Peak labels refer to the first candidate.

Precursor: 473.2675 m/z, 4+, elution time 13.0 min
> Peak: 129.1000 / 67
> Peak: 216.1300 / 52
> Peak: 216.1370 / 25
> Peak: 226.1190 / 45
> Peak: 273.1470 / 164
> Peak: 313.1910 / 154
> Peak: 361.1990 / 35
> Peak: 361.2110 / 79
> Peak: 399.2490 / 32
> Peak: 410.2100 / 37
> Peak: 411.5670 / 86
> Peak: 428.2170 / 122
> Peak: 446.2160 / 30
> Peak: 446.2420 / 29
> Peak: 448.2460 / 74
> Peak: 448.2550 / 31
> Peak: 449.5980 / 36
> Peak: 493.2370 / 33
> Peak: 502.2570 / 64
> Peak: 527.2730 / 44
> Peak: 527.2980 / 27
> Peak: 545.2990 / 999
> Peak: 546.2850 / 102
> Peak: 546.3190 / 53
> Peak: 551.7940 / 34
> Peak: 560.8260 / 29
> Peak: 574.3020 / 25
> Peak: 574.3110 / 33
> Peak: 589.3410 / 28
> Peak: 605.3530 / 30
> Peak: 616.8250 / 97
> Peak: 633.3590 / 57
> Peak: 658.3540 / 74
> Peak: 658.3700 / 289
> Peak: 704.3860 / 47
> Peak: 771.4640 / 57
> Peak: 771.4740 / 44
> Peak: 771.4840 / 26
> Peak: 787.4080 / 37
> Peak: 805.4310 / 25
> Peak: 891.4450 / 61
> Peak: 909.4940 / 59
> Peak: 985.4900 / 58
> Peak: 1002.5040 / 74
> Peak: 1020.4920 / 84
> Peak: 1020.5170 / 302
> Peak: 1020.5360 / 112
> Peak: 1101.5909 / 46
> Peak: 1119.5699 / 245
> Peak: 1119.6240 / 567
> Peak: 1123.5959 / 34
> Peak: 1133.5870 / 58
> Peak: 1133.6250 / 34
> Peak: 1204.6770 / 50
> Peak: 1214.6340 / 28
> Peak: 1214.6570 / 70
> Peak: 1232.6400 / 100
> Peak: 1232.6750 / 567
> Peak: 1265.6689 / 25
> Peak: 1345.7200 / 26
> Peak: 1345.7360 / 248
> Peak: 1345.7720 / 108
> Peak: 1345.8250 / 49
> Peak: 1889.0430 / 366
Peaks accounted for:
  545.2990 y5
  1232.6750 b12
  1020.5170 b10
  658.3700 y6
  1119.5699 b11
  273.1470 y5^2
  313.1910 int(PSK)
  428.2170 int(PSKD)
  1345.7720 b13
  616.8250 b12^2
  411.5670 b12^3
  361.2110 y3
  1002.5040 b10-H2O
  448.2460 y4
  1214.6570 b12-H2O
  502.2570 b10-NH3^2
  633.3590 b6
  771.4640 y7
  1204.6770 a12
  704.3860 b7
  1101.5909 b11-H2O
  527.2730 y5-H2O
  787.4080 b8-H2O
  551.7940 b11-NH3^2
  399.2490 b4
  605.3530 a6
  216.1370 int(SK)
  805.4310 b8
Interpretation: RGGKYAATSQVLLPSKDV [almost certain, 99%]
PTMs: none; Molecular formula: C83H140N24O26; Matched intensity: 59%; Cleavages seen: 10 of 17; Precursor neutral mass: 1889.041 Da; Order not fixed by the main ion series: R1-K4, Y5-A6, S9-Q10, K16-V18

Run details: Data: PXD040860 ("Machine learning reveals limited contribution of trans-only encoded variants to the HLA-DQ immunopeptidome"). The sample was sourced from Homo sapiens. Sample details: run type: fraction series; strain: IHW09093; material: HLA-homozygous B lymphoblastoid cells; medium: RPMI with 15% fetal bovine serum and sodium pyruvate; extract: HLA-DQ-bound peptides (SPVL3 antibody affinity eluate); fraction: RP-HPLC fraction 19. The analysis was done without digesting the sample with a protease. The experiment used TripleTOF 5600 as its mass spectrometer.